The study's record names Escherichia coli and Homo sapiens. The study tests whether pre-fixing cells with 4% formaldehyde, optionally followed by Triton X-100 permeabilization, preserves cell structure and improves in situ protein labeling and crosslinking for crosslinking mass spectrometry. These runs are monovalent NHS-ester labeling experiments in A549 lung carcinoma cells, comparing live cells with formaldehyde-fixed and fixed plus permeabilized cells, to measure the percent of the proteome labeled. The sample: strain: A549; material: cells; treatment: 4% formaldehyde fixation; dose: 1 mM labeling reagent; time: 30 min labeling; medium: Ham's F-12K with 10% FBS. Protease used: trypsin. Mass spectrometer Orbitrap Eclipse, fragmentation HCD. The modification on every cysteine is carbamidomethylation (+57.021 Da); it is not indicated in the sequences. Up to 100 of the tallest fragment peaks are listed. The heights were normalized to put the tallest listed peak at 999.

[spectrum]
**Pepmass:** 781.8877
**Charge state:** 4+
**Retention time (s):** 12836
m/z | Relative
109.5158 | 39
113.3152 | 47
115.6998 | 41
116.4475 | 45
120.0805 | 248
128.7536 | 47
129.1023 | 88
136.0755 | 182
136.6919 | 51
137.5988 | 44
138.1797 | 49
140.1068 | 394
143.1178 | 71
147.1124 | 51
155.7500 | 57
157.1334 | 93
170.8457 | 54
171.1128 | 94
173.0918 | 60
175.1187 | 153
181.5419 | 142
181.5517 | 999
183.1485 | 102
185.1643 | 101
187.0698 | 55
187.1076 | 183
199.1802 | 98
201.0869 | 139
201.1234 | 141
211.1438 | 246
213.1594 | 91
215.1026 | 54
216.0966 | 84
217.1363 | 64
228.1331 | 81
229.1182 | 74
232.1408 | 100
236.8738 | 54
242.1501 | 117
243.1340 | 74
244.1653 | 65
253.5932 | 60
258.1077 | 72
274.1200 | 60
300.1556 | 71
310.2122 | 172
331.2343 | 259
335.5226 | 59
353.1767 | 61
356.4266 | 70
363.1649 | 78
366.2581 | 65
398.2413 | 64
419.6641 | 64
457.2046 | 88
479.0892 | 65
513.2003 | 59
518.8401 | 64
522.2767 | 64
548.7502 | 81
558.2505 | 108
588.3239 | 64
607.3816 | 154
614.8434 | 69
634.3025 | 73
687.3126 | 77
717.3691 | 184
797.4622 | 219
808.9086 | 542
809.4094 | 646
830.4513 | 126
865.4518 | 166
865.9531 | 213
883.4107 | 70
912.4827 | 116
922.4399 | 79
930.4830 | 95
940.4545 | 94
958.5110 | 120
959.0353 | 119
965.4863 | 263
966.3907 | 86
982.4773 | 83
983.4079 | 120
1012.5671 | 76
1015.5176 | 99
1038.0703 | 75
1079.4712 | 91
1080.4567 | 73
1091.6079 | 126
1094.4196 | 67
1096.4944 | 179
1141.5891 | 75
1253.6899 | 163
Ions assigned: 120.0805 [immonium F], 129.1023 [y1-H2O+], 136.0755 [immonium Y], 147.1124 [y1+], 187.1076 [a2+], 215.1026 [b2+], 242.1501 [LGA internal], 300.1556 [VAE internal], 331.2343 [y2+], 363.1649 [NTF internal], 457.2046 [b4+], 558.2505 [b5+], 607.3816 [y4+], 614.8434 [y10++], 687.3126 [b6-H2O+], 808.9086 [y14++], 809.4094 [y14++ isotope], 865.4518 [y15++], 865.9531 [y15++ isotope], 965.4863 [y17++], 966.3907 [b8-NH3+], 983.4079 [b8+], 1079.4712 [b9-NH3+], 1091.6079 [y9+], 1096.4944 [b9+]
What it could be:
1. DVQNTFYDIVAELGAMEHAQAVDYIK(prop)K 0.90
Mods: propionylation on K26; Monoisotopic mass: 3123.5223 Da; Explained intensity: 37%; Bonds covered: 13 of 26; Source protein: NADPH--cytochrome P450 reductase (POR, P16435); Position in protein: 638-664; Observed mass: 3123.522 Da; Residues the ladder does not order: D1-V2, Q3-N4, F6-D8, A11-E12, G14-E17, A19-D23, Y24-I25